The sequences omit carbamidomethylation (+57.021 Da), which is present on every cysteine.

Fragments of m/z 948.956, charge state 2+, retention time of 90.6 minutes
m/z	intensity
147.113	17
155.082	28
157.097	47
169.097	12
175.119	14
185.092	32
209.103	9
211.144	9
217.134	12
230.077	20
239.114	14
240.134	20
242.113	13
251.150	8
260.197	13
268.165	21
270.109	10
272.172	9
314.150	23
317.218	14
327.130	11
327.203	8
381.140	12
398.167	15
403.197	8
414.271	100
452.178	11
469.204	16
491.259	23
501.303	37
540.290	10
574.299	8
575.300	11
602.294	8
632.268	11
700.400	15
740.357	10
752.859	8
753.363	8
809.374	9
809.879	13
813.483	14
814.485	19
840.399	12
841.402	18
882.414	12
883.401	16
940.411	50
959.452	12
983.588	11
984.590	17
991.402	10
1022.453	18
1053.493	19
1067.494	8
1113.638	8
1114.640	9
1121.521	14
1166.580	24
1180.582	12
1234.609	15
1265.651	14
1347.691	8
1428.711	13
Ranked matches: {"DNPAAYVLLGYNDTTNR": 0.99}
Modified residues: none; Formula: C82H125N23O29; Calculated mass: 1895.9014 Da; Bond coverage: 10 of 16; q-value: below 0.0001; Residues the ladder does not order: D1-N2, G10-D13, T14-N16
Fragment ions: y1 = 175.119 | y4 = 491.259 | y8 = 940.411 | y9 = 1053.493 | y10 = 1166.580 | y11 = 1265.651 | y12 = 1428.711 | b2 = 230.077 | b3 = 327.130 | b4 = 398.167 | b5 = 469.204 | b6 = 632.268 | b4-17 = 381.140 | b5-17 = 452.178 | PAA internal = 240.134 | PAAY internal = 403.197
Probable second peptide in the scan: SPFGGGVHTPELHADNLEGILAQSPGLK/3 at m/z 947.82, with y1 = 147.113 | b2 = 185.092 | y2 = 260.197 | y3 = 317.218 | y4 = 414.271 | y5 = 501.303 | b7 = 602.294 | y7 = 700.400 | y8 = 813.483 | b9 = 840.399 | y10 = 983.588

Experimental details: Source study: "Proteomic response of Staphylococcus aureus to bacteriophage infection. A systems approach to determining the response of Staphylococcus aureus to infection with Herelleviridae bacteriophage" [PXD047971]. Source organism: Staphylococcus aureus. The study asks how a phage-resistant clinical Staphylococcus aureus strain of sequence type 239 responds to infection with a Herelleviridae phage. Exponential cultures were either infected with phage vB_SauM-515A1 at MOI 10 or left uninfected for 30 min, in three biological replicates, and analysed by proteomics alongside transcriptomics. Recorded for this sample: strain: SA191REV (sequence type 239); material: cells; medium: LB. Enzyme used for proteolysis: trypsin. Data were collected on Q Exactive HF.